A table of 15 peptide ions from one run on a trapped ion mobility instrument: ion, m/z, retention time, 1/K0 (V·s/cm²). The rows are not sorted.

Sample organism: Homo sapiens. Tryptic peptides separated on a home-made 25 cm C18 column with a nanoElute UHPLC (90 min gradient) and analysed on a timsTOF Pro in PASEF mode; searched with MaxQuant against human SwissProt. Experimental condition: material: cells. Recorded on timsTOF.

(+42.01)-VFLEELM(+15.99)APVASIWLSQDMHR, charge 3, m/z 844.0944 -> 1/K0 1.112, RT 76.1 min
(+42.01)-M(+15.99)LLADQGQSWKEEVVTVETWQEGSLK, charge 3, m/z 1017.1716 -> 1/K0 1.059, RT 74.9 min
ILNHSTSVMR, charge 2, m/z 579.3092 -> 1/K0 0.912, RT 11.7 min
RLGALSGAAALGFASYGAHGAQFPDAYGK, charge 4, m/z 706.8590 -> 1/K0 0.986, RT 60.3 min
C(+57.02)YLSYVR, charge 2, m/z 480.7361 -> 1/K0 0.866, RT 31.0 min
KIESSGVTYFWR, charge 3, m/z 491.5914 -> 1/K0 0.788, RT 44.8 min
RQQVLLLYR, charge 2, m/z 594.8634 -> 1/K0 0.945, RT 34.4 min
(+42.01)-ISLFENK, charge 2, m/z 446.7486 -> 1/K0 0.820, RT 37.8 min
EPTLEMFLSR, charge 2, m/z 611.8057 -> 1/K0 0.918, RT 67.8 min
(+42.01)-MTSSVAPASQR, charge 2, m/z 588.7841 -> 1/K0 0.946, RT 32.6 min
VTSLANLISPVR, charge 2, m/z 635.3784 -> 1/K0 0.932, RT 61.8 min
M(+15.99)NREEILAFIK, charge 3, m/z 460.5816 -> 1/K0 0.767, RT 49.1 min
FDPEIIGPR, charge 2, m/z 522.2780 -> 1/K0 0.837, RT 42.9 min
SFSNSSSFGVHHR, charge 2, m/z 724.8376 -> 1/K0 1.024, RT 10.6 min
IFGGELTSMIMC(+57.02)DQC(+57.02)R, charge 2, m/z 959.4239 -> 1/K0 1.136, RT 72.1 min